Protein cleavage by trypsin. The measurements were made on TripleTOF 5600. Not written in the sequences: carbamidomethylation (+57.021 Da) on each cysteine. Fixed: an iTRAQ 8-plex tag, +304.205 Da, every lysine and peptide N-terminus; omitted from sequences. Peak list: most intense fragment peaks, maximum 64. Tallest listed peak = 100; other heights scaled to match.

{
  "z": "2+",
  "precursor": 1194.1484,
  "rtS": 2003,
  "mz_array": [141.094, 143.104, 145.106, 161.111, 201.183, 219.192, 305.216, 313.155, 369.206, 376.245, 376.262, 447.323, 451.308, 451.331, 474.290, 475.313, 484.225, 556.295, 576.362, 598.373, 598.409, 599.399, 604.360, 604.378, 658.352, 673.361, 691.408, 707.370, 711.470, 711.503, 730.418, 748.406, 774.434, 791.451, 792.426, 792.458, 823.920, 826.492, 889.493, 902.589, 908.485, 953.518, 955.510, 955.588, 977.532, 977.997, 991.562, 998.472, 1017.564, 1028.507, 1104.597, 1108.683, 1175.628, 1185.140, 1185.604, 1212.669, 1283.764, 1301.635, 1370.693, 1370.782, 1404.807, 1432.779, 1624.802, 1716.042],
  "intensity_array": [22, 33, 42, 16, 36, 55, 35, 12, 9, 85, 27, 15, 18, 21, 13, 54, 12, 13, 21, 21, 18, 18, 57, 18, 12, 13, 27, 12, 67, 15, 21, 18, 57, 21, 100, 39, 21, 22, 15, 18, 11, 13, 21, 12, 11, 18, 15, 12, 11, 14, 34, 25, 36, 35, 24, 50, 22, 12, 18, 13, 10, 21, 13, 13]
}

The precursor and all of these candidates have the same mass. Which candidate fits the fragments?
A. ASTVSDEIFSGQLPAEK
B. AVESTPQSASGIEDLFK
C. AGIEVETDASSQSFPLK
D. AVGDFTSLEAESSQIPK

Candidate B. The matched b and y ions number 2 for A, 18 for B, 3 for C and 3 for D.

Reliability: 0.99
Ion assignments:
cleaved tag 305.216
int PQS 313.155
b1 376.245
a2 447.323
y1 451.308
b2 475.313
a3 576.362
y2 598.373
b3 604.360
b4-H2O 673.361
b4 691.408
y3 711.470
b5-H2O 774.434
b5 792.426
y4 826.492
b6 889.493
y5 955.510
b7 1017.564
b8 1104.597
b9 1175.628
prec-H2O++ 1185.140
prec-NH3++ 1185.604
y8 1212.669
y9 1283.764
b11-H2O 1301.635
y10 1370.782
b12 1432.779